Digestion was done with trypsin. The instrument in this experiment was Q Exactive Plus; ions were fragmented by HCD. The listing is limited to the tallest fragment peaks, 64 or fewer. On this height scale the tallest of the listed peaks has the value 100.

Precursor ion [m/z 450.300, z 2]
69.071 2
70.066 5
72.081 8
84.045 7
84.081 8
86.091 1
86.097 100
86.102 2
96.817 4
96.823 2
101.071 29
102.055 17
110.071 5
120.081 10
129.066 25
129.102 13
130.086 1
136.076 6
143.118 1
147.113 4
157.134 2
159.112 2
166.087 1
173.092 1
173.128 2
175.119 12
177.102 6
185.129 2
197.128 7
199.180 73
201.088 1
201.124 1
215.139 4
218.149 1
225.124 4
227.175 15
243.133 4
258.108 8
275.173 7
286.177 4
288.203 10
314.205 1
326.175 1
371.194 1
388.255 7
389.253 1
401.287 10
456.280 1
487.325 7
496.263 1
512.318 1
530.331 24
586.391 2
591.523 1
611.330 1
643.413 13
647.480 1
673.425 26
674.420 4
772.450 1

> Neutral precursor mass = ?
898.585 Da [(m/z − 1.00728) × 2].

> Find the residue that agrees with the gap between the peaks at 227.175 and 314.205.
A residue mass of 87.032, that of serine (S), matches the observed gap of 87.030.

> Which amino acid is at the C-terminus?
K = lysine.

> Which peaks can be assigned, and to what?
ion	m/z
imm(V)	72.081
imm(K-NH3)	84.081
imm(L/I)	86.097
y_1-H2O	129.102
y_1-NH3	130.086
y_1	147.113
a_2	199.180
y_2-NH3	201.124
y_2	218.149
b_2	227.175
y_3	275.173
internal SVV	286.177
b_3	314.205
y_4	388.255
y_5	487.325
y_6	586.391
y_7	673.425

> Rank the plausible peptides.
1. LISVVLGAK (confidence 0.99)
Probably co-isolated: GAELELLR, charge 2, m/z 450.76; its peaks: b_2 129.066, y_1 175.119, b_3 258.108, y_2 288.203, b_4 371.194, y_3 401.287, y_4 530.331, y_5 643.413